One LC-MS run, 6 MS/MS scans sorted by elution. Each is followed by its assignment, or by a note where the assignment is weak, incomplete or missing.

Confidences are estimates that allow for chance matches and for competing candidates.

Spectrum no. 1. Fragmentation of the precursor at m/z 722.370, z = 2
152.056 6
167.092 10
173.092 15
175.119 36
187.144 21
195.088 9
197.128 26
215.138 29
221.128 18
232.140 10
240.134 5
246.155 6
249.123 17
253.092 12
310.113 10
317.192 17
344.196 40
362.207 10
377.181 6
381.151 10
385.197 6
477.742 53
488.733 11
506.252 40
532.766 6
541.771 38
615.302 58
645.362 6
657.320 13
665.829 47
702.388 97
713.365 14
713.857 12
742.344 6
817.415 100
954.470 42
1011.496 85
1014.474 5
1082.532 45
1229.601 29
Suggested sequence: ITFAGHDGSQLAAR, 0.99
Chemical formula: C62H98N20O20
Protein: OsmC-like family protein (SPO2301, Q5LR31)
Location: 6-19
Interpreted peaks:
int(GH-CO)	167.092
y1	175.119
a2	187.144
int(GH)	195.088
b2-H2O	197.128
b2	215.138
int(TF-CO)	221.128
y2	246.155
int(TF)	249.123
int(HD)	253.092
int(GHD)	310.113
y3	317.192
b3-H2O	344.196
b3	362.207
int(TFAG)	377.181
int(AGHD)	381.151
y9^2	477.742
y10^2	506.252
y11-H2O^2	532.766
y11^2	541.771
y12^2	615.302
y6	645.362
y13-NH3^2	657.320
y13^2	665.829
y7	702.388
prec-H2O^2	713.365
prec-NH3^2	713.857
b7	742.344
y8	817.415
y9	954.470
y10	1011.496
y11	1082.532
y12	1229.601

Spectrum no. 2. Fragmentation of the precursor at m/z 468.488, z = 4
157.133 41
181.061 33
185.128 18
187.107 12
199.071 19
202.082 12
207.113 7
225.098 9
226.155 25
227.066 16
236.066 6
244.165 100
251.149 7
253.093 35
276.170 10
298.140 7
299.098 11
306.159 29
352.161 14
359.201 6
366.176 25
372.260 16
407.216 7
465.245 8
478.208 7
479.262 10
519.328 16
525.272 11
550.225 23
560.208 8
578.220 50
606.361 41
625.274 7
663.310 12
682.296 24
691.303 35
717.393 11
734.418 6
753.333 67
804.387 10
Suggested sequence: EDVDHLLSNNQSFKPK, 0.90
Chemical formula: C81H127N23O28
Protein: BNR/Asp-box repeat domain protein (SPO2210, Q5LRB9)
Location: 437-452
Interpreted peaks:
y2-H2O	226.155
b2-H2O	227.066
y2	244.165
int(VDH)	352.161
y6-NH3^2	359.201
int(DHL)	366.176
y3	372.260
int(VDHL)	465.245
int(DHLL)	479.262
y4	519.328
y9^2	525.272
b5-H2O	578.220
y5	606.361
b6-H2O	691.303
y6-NH3	717.393
y6	734.418
b7-H2O	804.387

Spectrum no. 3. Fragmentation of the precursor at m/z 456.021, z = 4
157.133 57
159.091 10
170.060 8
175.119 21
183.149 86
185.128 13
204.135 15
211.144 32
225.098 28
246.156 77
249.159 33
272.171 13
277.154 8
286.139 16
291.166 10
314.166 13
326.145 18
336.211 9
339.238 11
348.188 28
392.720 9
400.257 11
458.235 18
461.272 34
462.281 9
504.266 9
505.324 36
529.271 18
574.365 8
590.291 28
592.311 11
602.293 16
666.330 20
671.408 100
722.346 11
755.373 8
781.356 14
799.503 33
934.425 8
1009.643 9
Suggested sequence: YLSHTPIPIKPLLGSGK, 0.99
Chemical formula: C86H141N21O22
Protein: DNA polymerase I (polA, Q5LLS7)
Location: 470-486
Interpreted peaks:
y2	204.135
a2	249.159
b2	277.154
y3	291.166
int(SHT)	326.145
y7^2	336.211
int(PIK)	339.238
y4	348.188
y8^2	400.257
y5	461.272
y10^2	505.324
b5	602.293
y7	671.408
y8	799.503
y10	1009.643
Looks chimeric with: ALGDLLDHAPDAR, 3+, precursor 455.24. Ions: y1 175.119, b2 185.128, y2 246.156, y4 458.235, y5 529.271, y6 666.330, y7 781.356

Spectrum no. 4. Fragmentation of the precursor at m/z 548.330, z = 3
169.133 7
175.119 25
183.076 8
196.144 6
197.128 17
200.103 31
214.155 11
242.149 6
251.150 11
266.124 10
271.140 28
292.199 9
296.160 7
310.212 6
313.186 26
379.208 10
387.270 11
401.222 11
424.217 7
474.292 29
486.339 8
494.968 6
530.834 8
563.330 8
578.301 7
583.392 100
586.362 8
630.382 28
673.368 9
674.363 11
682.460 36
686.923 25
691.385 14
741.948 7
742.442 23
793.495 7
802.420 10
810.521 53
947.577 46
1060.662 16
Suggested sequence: AAQLAQLHQVPVLVR, 0.98
Chemical formula: C74H127N23O19
Protein: Chromosome partitioning protein parB (parB, Q5LWG0)
Location: 97-111
Interpreted peaks:
int(VP-CO)	169.133
y1	175.119
int(VP)	197.128
int(AQ)	200.103
int(QL-CO)	214.155
int(QL)	242.149
int(LH)	251.150
int(HQ)	266.124
b3	271.140
y5^2	292.199
int(PVL)	310.212
int(AQL)	313.186
int(QLH)	379.208
y3	387.270
y8^2	474.292
y4	486.339
y9^2	530.834
y5	583.392
y11^2	630.382
y6	682.460
y12^2	686.923
y13-NH3^2	742.442
y7-NH3	793.495
y7	810.521
y8	947.577
y9	1060.662

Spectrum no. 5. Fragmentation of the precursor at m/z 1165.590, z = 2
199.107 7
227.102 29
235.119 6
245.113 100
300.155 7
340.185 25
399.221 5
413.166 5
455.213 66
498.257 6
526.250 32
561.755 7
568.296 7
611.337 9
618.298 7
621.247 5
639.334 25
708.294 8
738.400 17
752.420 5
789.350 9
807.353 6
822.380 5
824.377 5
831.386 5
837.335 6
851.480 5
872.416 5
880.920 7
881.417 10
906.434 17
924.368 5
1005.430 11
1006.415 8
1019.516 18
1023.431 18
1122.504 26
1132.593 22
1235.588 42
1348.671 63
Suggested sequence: TDPHEQESVVLLPELDALVPE, 0.90
Chemical formula: C103H164N24O37
Protein: Cupin type-2 domain-containing protein (SPO1784, Q5LSI4)
Location: 117-137
Interpreted peaks:
y2-H2O	227.102
int(PH)	235.119
y2	245.113
int(LDA)	300.155
int(LPE)	340.185
int(DALV)	399.221
int(PELD)	455.213
int(PELDA)	526.250
b10^2	561.755
b11^2	618.298
int(PELDAL)	639.334
b6	708.294
y7-H2O	738.400
b7	837.335
b8	924.368
b9-H2O	1005.430
b9-NH3	1006.415
b9	1023.431
b10	1122.504
b11	1235.588
b12	1348.671

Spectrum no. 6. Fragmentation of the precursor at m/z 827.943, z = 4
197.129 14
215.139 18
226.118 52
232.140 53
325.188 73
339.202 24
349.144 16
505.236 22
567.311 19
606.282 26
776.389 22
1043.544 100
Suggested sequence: EIPQVPLASGLETVLDALYQGAPAVAVTSADGR, 0.60
Interpreted peaks:
int(VP)	197.129
a2	215.139
int(PQ)	226.118
y2	232.140
int(PQV)	325.188
int(IPQ)	339.202
y5	505.236
b5	567.311
y6	606.282
y8	776.389
y11	1043.544

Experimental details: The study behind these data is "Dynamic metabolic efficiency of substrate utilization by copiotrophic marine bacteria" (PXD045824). The study covers Alteromonas macleodii and Ruegeria pomeroyi DSS-3. Recorded for this sample: strain: DSS-3; material: cells; medium: acetate. The digest was prepared with trypsin. The measurements were made on Orbitrap Fusion.